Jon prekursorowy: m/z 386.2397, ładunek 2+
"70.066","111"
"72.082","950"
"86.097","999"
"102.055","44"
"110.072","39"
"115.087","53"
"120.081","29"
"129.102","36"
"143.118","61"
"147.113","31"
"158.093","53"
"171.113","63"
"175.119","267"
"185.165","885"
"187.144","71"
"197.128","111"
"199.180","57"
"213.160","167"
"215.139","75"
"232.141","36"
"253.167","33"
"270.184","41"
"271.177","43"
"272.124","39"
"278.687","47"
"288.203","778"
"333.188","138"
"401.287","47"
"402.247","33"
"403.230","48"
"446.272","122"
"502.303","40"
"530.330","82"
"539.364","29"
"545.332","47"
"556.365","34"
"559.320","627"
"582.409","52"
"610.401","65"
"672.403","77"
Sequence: VLGVDLR
Confidence in the match: 99%
PTMs: none
Molecular formula: C34H62N10O10
Calculated monoisotopic mass: 770.4650 Da
Matched intensity: 78%
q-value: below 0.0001
From protein: 3-oxoacyl-[acyl-carrier protein] reductase (FRAAL5306, Q0RF12)
Location: 110-116
Organism: Frankia alni
Measured neutral mass: 770.465 Da
Residues the ladder does not order: none
Peaks accounted for: 86.097 imm. L/I; 72.082 imm. V; 185.165 a(2); 288.203 y(2); 559.320 y(5); 175.119 y(1); 213.160 b(2); 672.403 y(6); 171.113 internal LG; 143.118 internal LG-CO; 158.093 y(1)-NH3; 403.230 y(3); 271.177 y(2)-NH3; 270.184 b(3); 502.303 y(4); 272.124 internal GVD

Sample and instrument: The biological material was derived from Frankia alni ACN14a. The sample: strain: ACN14a. Digestion: trypsin. MS used: Q Exactive.